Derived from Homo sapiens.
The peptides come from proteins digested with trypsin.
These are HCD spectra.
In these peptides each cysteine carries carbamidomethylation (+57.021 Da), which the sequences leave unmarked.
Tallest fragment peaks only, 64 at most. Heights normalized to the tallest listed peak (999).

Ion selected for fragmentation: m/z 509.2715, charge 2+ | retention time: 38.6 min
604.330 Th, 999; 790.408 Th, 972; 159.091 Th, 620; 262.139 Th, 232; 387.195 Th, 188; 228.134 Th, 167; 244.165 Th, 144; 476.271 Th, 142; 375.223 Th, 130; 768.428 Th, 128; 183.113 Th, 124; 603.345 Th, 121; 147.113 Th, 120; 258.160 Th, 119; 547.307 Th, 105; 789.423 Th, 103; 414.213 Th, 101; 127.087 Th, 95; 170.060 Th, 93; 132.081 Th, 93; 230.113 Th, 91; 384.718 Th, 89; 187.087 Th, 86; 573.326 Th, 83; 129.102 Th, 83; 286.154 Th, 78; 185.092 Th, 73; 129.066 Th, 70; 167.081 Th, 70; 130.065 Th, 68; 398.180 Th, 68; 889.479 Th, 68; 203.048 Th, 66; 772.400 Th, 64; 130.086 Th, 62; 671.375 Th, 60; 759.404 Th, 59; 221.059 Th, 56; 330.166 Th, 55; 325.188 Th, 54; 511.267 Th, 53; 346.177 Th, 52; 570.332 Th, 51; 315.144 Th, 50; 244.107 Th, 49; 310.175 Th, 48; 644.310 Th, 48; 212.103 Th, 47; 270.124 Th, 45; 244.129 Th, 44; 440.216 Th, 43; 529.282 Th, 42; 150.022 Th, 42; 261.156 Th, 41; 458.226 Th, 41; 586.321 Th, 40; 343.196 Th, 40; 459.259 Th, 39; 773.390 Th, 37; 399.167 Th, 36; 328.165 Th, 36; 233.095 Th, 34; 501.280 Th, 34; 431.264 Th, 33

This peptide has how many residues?
Residue count: 10.

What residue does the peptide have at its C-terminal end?
Lysine (K).

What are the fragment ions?
b(2): 129.066
y(1)-H2O: 129.102
y(1)-NH3: 130.086
y(1): 147.113
imm W: 159.091
GAT-H2O internal: 212.103
b(3): 228.134
GAT internal: 230.113
WG internal: 244.107
y(2)-H2O: 244.129
VW-CO internal: 258.160
y(2): 262.139
VW internal: 286.154
WGA internal: 315.144
TLN(deam) internal: 330.166
GATL internal: 343.196
y(3): 375.223
y(7)-NH3^2+: 387.195
b(4): 414.213
y(4): 476.271
y(5): 547.307
y(6)-H2O: 586.321
y(6): 604.330
y(7)-H2O: 772.400
y(7): 790.408
y(8): 889.479

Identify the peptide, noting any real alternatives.
GAVWGATLN(deam)K
Probability: 99%